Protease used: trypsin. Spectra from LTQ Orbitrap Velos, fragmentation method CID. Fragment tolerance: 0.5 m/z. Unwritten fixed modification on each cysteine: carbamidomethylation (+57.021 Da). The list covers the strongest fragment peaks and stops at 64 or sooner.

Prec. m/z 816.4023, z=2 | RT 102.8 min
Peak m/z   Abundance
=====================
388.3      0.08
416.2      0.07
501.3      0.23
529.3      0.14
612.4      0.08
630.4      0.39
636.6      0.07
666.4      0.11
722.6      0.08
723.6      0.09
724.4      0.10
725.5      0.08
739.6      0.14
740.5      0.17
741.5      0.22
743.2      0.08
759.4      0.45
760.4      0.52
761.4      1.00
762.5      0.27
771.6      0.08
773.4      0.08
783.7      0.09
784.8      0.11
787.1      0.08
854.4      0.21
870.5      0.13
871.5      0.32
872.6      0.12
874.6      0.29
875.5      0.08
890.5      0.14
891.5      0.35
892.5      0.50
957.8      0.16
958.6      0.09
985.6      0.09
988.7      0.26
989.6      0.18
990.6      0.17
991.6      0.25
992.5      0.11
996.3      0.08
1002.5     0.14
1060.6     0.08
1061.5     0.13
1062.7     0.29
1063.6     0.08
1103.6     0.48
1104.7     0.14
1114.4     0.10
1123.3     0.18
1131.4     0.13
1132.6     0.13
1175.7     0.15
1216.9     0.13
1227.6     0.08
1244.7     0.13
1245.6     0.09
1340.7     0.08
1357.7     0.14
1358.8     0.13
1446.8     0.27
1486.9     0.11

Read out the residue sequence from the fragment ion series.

The neutral mass is 1630.790 Da for the 2+ precursor at m/z 816.4023.

From the C-terminus, the y series, with water plus one proton (19.018) as its origin:
y(n) 388.3: +369.3 = an unresolved gap
y(n) 501.3: +113.0 = L/I
y(n) 630.4: +129.1 = E
y(n) 761.4: +131.0 = M
y(n) 874.6: +113.2 = L/I
y(n) 988.7: +114.1 = N
y(n) 1103.6: +114.9 = D
y(n) 1446.8: +343.2 = an unresolved gap
Going from the last y ion to the whole peptide (MH+): 185.0 = a mass that would fit A + N, or G + K/Q

b series, N-terminal residue first, counted from a proton (1.007):
b(n) 416.2: +415.2 = an unresolved gap
b(n) 529.3: +113.1 = L/I
b(n) 871.5: +342.2 = a mass that would fit R + W
b(n) 1002.5: +131.0 = M
b(n) 1131.4: +128.9 = E
b(n) 1244.7: +113.3 = L/I
b(n) 1357.7: +113.0 = L/I
Mass difference, last b ion to MH+ minus H2O: 256.1 = perhaps K/Q + K/Q

Across the two ladders, b 416.2 to the complement of y 1446.8: 230.2 = a mass that would fit D + D, or E + T, or M + V

Putting the steps together: [185.0][230.2]LDNLMELL[256.1]. This is not a full sequence. I and L are not distinguished.

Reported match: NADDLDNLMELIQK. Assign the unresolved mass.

- NA: calculated 185.080, observed 185.0
- DD: calculated 230.054, observed 230.2
- QK: calculated 256.154, observed 256.1
Calculated mass 1630.787 Da; observed 1630.790 Da.

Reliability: confident, 99%
Matched peaks: y3 (388.3); y4 (501.3); y5 (630.4); y6 (761.4); y7 (874.6); y8 (988.7); y9 (1103.6); y11++ (666.4); y12 (1446.8); y13++ (759.4); b4 (416.2); b5 (529.3); b8 (871.5); b9 (1002.5); b10 (1131.4); b11 (1244.7); b12 (1357.7); b8-NH3 (854.4); b10-NH3 (1114.4); b11-NH3 (1227.6); b12-NH3 (1340.7); y6 13C (762.5); b8 13C (872.6); y7 13C (875.5); y8 13C (989.6); y9 13C (1104.7); b11 13C (1245.6); b12 13C (1358.8)